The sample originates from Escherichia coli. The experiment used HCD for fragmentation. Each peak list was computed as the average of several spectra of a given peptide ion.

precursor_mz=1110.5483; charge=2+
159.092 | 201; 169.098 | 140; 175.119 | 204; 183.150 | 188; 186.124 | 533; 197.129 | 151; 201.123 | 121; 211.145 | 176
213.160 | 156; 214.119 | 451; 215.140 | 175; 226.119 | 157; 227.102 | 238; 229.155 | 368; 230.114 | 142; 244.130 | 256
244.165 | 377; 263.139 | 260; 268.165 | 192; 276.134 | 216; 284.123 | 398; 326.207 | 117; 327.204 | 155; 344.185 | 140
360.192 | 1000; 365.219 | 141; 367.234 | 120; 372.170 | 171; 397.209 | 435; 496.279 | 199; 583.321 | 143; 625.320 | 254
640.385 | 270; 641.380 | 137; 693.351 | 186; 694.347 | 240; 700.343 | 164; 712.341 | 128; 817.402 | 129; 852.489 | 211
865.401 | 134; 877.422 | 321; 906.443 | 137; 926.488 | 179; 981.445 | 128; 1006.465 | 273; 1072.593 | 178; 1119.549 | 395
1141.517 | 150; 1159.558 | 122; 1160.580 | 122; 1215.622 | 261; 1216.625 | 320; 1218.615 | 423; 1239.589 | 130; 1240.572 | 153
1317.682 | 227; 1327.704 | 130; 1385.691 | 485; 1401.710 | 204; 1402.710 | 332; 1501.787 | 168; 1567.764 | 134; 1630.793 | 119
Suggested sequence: VLYF(+0.98)ESYVVIEGGMTNLER
Probability: 90%
Formula: C101H154N22O32S; Calculated mass: 2219.0820 Da; Explained intensity: 15%; Backbone bonds with an ion: 8 of 18; Protein: DNA-directed RNA polymerase subunit beta' (rpoC, P0A8T7); Residues: 138-156; Taxon: Escherichia coli
Peak labels:
175.12: y1
877.42: y8
1006.47: y9
1119.55: y10
1218.62: y11
1317.68: y12
1567.76: y14
213.16: b2